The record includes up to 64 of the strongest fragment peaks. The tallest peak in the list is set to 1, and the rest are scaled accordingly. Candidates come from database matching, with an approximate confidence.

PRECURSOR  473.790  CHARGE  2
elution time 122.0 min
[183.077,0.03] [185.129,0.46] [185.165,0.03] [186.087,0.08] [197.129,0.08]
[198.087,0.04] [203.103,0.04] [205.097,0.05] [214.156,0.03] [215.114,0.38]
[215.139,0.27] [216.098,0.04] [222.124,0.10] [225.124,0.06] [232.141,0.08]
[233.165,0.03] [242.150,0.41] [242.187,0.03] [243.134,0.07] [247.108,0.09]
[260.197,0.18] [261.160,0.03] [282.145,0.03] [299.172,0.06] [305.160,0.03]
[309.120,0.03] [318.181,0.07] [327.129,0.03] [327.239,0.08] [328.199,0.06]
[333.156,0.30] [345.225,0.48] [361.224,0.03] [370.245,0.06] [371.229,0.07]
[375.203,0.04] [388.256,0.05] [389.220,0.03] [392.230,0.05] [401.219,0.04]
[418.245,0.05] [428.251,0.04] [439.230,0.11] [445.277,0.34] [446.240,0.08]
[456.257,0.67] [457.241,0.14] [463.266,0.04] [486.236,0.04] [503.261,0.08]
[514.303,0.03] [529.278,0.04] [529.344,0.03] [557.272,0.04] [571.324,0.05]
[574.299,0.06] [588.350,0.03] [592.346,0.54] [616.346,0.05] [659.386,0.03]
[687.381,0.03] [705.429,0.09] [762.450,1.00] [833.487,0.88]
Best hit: IAGLFGQLK (0.99)
Chemical formula: C45H75N11O11; Monoisotopic mass: 945.5648 Da; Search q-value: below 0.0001; Organism: Chlorobaculum tepidum
Peak assignments: y2 (260.20); y3 (388.26); y4 (445.28); y5 (592.35); y6 (705.43); y7 (762.45); y8 (833.49); b2 (185.13); b3 (242.15); b7 (687.38); y2-18 (242.19); y3-18 (370.25); y3-17 (371.23); y4-17 (428.25); a3 (214.16); a7 (659.39); int(GQ) (186.09); int(FG) (205.10); int(LF-28) (233.17); int(LF) (261.16); int(GQL) (299.17); int(GLF) (318.18); int(FGQ) (333.16); int(GLFG) (375.20); int(AGLF) (389.22); int(LFGQ) (446.24)

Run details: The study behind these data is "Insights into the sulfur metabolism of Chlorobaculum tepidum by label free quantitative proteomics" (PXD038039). The analysed material came from Chlorobaculum tepidum TLS. Experimental condition: material: whole cell lysate; time: 40 hours post incubation. enzyme=trypsin. The fragmentation method was HCD.